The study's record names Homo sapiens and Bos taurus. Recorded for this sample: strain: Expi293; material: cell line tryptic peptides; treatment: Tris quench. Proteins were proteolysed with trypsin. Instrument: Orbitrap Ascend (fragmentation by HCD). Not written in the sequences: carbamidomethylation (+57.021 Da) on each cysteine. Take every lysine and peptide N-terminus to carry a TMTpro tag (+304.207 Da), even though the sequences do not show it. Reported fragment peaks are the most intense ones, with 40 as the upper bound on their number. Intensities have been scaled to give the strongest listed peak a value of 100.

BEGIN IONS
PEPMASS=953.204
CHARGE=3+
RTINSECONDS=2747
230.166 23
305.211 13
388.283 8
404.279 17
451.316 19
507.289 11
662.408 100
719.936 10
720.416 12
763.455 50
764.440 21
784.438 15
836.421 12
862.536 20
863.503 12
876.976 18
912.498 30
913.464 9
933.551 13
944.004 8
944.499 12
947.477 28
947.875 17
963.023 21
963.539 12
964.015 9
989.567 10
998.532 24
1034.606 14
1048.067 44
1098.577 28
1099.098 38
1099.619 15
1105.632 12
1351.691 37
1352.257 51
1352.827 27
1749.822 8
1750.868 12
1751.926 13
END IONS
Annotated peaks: 451.316 -> y1 +K | 662.408 -> y3 +PN | 763.455 -> y4 +T | 862.536 -> y5 +V | 933.551 -> y6 +A | 1034.606 -> y7 +T | 1105.632 -> y8 +A | 404.279 -> b1 +V | 836.421 -> b5 | 784.438 -> b9 2+ | 876.976 -> b11 2+ +GQ | 912.498 -> b12 2+ +A | 963.023 -> b13 2+ +T | 998.532 -> b14 2+ +A | 1048.067 -> b15 2+ +V | 1098.577 -> b16 2+ +T | 305.211 -> cleaved tag
Possible sequences:
1. VSESEGKLEGQATAVTPNK - 99%
PTMs: only the fixed ones
Molecular formula: C105[13C]21H212N26[15N]6O41
Share of listed intensity explained: 53%
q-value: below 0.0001
Protein: Oxysterol-binding protein-related protein 11 (OSBPL11, Q9BXB4)
Residues: 12-30
Observed mass: 2856.590 Da